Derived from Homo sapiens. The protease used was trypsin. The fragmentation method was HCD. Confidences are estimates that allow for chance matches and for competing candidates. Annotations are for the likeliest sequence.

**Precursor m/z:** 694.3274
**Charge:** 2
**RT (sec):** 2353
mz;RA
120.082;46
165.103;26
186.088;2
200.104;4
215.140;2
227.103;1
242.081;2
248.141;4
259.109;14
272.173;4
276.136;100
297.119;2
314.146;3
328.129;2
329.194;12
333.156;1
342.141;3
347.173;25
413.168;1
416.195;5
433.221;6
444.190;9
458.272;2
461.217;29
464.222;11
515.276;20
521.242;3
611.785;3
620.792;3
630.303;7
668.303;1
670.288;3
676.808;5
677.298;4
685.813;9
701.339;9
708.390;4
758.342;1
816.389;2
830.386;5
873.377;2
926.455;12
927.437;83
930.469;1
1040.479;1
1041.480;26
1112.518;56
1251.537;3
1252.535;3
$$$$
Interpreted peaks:
272.173  y2 +PR
329.194  y3 +G
515.276  y4 +W
630.303  y5 +N[Deamidated]
701.339  y6 +A
830.386  y7 +E
927.437  y8 +P
464.222  y8^2+
1041.480  y9 +N
521.242  y9^2+
1112.518  y10 +A
620.792  y11^2+ +Q
276.136  b2 +FQ
347.173  b3 +A
461.217  b4 +N
873.377  b8
611.785  y11-18^2+
259.109  b2-17
444.190  b4-17
670.288  b6-17
248.141  a2
433.221  a4
685.813  precursor-17^2+
186.088  AN internal
200.104  QA internal
227.103  PE internal
314.146  QAN internal
413.168  PEAN[Deamidated] internal
120.082  imm F
Candidate sequences:
* FQANPEAN[Deamidated]WGPR (confidence 0.99)
Modified residues: deamidation on N8
Calculated monoisotopic mass: 1386.6317 Da
Mass error: +6.2 ppm
Backbone bonds with an ion: 10 of 11
Neutral mass: 1386.640 Da
Residues whose order the peaks leave open: P11-R12